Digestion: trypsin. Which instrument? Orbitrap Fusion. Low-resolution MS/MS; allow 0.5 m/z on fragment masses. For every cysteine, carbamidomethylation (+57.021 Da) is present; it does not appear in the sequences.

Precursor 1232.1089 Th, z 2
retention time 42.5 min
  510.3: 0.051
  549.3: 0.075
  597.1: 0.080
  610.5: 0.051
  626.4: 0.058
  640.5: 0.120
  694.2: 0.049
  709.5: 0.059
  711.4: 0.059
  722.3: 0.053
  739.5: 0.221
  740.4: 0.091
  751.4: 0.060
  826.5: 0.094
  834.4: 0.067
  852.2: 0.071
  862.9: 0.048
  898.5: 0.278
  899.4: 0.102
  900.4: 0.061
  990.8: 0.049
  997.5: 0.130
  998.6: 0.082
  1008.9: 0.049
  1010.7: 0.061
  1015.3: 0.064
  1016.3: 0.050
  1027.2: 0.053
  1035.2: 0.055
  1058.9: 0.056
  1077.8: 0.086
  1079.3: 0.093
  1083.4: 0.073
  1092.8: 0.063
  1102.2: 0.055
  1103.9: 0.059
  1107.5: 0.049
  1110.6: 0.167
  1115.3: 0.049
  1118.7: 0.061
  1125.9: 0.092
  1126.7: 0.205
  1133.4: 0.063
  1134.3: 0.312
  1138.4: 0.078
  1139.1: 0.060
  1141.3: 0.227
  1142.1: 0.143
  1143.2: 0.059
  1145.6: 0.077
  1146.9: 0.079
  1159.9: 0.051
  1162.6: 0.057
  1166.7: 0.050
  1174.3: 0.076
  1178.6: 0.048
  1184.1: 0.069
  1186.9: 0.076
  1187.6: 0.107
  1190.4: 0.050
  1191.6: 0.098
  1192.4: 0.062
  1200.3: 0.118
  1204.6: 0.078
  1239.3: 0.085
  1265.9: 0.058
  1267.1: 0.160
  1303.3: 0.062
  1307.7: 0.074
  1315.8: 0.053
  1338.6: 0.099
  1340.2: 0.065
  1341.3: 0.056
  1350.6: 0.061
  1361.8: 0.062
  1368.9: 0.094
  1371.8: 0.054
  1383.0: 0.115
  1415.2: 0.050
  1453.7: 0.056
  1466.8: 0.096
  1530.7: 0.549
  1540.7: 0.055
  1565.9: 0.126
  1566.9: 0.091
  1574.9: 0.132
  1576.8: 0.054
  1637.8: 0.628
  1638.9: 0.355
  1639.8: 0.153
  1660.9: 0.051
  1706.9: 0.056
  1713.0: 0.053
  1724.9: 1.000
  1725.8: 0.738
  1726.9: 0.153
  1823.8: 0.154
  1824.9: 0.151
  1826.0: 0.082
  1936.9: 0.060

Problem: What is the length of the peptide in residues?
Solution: Peptide length = 23 residues.

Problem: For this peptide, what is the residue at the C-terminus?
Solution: R, arginine.

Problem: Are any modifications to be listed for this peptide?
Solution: Yes: oxidation on M16 and oxidation on M22.

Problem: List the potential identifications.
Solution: LVQEGIVSPSDLDLVM[+15.9949]SDGLGM[+15.9949]R
Estimated confidence: 0.99

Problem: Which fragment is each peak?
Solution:
  510.3 b5-NH3
  549.3 y5
  640.5 b6
  711.4 a7
  739.5 b7
  740.4 b7 M+1
  751.4 y7
  826.5 b8
  862.9 y16^2+
  898.5 y8
  899.4 y8 M+1
  997.5 y9
  998.6 y9 M+1
  1010.7 b10
  1110.6 y10
  1338.6 y12
  1453.7 y13
  1466.8 b14
  1540.7 y14
  1565.9 b15
  1566.9 b15 M+1
  1637.8 y15
  1638.9 y15 M+1
  1706.9 y16-H2O
  1713.0 b16
  1724.9 y16
  1725.8 y16 M+1
  1823.8 y17
  1824.9 y17 M+1
  1936.9 y18

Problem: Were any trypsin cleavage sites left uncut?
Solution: No missed sites.

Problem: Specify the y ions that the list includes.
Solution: y5, y7, y8, y9, y10, y12, y13, y14, y15, y16, y17 and y18.

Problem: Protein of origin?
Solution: Crystallin lambda 1 (CRYL1, F7B232), residues 193 to 215.